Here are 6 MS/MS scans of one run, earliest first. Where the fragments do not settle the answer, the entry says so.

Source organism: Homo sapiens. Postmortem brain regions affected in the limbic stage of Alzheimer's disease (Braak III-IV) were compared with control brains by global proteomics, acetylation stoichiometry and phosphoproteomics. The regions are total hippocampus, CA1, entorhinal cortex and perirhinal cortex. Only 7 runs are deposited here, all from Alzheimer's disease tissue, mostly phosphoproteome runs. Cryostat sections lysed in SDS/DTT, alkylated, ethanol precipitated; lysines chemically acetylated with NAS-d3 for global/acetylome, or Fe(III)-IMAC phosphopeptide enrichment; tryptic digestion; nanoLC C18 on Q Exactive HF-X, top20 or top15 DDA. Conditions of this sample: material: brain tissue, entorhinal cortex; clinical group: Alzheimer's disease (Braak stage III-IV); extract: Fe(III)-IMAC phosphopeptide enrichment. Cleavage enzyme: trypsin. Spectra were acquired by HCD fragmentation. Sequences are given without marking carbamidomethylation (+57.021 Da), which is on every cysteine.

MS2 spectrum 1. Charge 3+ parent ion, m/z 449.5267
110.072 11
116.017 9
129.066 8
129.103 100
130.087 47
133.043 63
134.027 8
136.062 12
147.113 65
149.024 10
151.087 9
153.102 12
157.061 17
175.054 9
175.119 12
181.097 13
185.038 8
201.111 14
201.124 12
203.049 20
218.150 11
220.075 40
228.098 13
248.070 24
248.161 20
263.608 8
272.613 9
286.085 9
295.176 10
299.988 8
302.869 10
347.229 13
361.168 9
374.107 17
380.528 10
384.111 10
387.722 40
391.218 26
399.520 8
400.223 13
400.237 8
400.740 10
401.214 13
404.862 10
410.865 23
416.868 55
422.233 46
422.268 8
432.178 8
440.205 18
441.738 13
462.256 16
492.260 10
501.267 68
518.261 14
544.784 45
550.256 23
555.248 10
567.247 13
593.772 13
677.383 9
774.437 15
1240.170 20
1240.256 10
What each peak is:
147.113 → y1
248.161 → y2
347.229 → y3
462.256 → y4
677.383 → y6
774.437 → y7
387.722 → y7++
550.256 → y10++
593.772 → y11++
248.070 → b2
129.103 → y1-H2O
130.087 → y1-NH3
422.233 → y8-H3PO4++
501.267 → y10-H3PO4++
544.784 → y11-H3PO4++
133.043 → a1
220.075 → a2
416.868 → precursor-H3PO4+++
201.124 → internal VT
Interpretation: CSTGS(+79.97)PSKDVTK
Estimated probability: 95%
Calculated mass: 1345.5585 Da | Precursor mass error: -0.2 ppm | Share of listed intensity explained: 57%

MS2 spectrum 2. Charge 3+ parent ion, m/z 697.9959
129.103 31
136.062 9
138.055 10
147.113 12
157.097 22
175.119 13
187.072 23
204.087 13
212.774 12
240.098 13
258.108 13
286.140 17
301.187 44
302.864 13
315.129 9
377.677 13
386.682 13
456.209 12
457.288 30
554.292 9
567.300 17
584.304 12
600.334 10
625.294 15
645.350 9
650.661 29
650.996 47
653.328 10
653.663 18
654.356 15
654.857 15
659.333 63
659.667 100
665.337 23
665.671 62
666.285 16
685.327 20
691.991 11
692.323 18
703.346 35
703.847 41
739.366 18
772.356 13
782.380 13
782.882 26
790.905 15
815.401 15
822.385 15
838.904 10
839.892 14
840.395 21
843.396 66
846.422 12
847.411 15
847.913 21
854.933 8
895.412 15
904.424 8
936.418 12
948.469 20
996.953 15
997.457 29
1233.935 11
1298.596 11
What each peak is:
147.113 → y1
301.187 → y3
666.285 → y6
625.294 → y11++
685.327 → b6
772.356 → b7
386.682 → b7++
843.396 → b8
1298.596 → b12
129.103 → y1-H2O
377.677 → b7-H2O++
847.411 → b16-H3PO4++
936.418 → b17-NH3++
815.401 → a8
665.337 → precursor-H3PO4+++
691.991 → precursor-H2O+++
692.323 → precursor-NH3+++
286.140 → internal VGE
315.129 → internal GEQ
456.209 → internal PTQE
584.304 → internal PTQEK
847.913 → b16-H3PO4++ iso1
Interpretation: RVGEQDSAPTQEKPTS(+79.97)PGK
Estimated probability: 80%
Close rivals: RVGEQDSAPTQEKPT(+79.97)SPGK, probability 5%
The peaks do not settle the modification site.

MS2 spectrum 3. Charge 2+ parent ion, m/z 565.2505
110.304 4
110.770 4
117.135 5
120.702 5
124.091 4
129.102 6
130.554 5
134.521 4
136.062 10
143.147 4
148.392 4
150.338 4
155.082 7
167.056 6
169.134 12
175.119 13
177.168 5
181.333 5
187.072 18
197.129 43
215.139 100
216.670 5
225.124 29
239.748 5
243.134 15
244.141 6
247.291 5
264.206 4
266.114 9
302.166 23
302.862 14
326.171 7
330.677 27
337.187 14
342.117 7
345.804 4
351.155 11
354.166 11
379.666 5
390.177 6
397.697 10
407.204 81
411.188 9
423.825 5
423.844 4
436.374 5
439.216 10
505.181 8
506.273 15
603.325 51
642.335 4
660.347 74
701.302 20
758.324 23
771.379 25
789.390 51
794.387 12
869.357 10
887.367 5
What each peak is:
175.119 → y1
342.117 → y2
505.181 → y3
701.302 → y5
351.155 → y5++
758.324 → y6
379.666 → y6++
887.367 → y7
243.134 → b2
244.141 → y2-H3PO4
407.204 → y3-H3PO4
506.273 → y4-H3PO4
603.325 → y5-H3PO4
302.166 → y5-H3PO4++
660.347 → y6-H3PO4
330.677 → y6-H3PO4++
789.390 → y7-H3PO4
869.357 → y7-H2O
225.124 → b2-H2O
354.166 → b3-H2O
411.188 → b4-H2O
215.139 → a2
155.082 → internal GP
169.134 → internal PV-CO
187.072 → internal EG
197.129 → internal PV
Interpretation: ELEGPVYS(+79.97)R
Estimated probability: 99%
Calculated mass: 1128.4853 Da | Precursor mass error: +1.1 ppm | Share of listed intensity explained: 75%

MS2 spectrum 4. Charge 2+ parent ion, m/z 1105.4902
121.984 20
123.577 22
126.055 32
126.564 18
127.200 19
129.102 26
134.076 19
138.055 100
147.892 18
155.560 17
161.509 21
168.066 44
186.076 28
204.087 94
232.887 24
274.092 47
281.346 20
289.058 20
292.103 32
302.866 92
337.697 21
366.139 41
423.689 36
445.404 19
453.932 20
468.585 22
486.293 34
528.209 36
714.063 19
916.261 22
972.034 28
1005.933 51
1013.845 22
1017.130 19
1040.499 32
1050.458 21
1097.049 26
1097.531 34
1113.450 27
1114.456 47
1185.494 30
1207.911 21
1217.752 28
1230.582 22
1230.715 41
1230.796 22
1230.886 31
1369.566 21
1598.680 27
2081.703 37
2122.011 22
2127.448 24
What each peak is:
486.293 → y4
1113.450 → y9
1369.566 → y12
1097.531 → b10
129.102 → y1-H2O
Interpretation: LSPWEDLGQAPTM(+15.99)DS(+79.97)PLEK
Estimated probability: 55%

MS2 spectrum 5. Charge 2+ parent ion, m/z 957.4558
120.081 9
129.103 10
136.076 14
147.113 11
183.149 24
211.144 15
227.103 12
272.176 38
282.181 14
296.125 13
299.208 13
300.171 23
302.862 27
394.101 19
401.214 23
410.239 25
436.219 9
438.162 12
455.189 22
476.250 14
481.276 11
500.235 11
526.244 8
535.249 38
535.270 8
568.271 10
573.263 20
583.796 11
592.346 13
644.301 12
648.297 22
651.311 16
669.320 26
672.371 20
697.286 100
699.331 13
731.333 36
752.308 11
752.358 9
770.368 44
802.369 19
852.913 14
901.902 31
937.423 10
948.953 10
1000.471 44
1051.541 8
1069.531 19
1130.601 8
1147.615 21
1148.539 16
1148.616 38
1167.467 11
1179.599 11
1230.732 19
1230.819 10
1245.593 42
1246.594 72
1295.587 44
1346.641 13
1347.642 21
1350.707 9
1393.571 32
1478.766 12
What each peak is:
147.113 → y1
672.371 → y5
526.244 → y8++
1148.539 → y9
1245.593 → y10
1346.641 → y11
455.189 → b5
568.271 → b6
669.320 → b7
129.103 → y1-H2O
1147.615 → y10-H3PO4
438.162 → b5-NH3
651.311 → b7-H2O
1347.642 → y11 iso1
Interpretation: DGPNALTPPPTT(+79.97)PEWIK
Estimated probability: 70%
Close rivals: DGPNALTPPPT(+79.97)TPEWIK, probability 20%
The peaks do not settle the modification site.

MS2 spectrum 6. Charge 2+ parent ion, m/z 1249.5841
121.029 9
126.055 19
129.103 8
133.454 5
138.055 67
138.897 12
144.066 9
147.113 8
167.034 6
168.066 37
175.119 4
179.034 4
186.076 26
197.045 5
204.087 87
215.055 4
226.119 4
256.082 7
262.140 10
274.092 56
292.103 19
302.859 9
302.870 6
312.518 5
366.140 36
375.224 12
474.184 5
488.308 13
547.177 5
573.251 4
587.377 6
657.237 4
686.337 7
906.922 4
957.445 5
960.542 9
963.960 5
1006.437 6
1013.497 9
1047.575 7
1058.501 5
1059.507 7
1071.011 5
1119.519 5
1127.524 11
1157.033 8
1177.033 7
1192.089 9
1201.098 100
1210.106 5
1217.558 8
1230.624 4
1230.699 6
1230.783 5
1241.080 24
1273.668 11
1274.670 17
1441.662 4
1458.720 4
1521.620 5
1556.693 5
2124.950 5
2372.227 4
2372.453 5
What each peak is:
147.113 → y1
262.140 → y2
375.224 → y3
488.308 → y4
587.377 → y5
960.542 → y8
1047.575 → y9
1273.668 → y11
906.922 → y15++
474.184 → b5
573.251 → b6
686.337 → b7
1058.501 → b10
129.103 → y1-H2O
1119.519 → y19-NH3++
226.119 → b3-H2O
1127.524 → b11-H3PO4
1013.497 → b19-H3PO4++
1241.080 → precursor-NH3++
1059.507 → b10 iso1
1274.670 → y11 iso1
Interpretation: VSGDDVIEKDS(+79.97)PESPFEVIIDK
Estimated probability: 99%
Calculated mass: 2497.1513 Da | Precursor mass error: +0.9 ppm | Share of listed intensity explained: 22%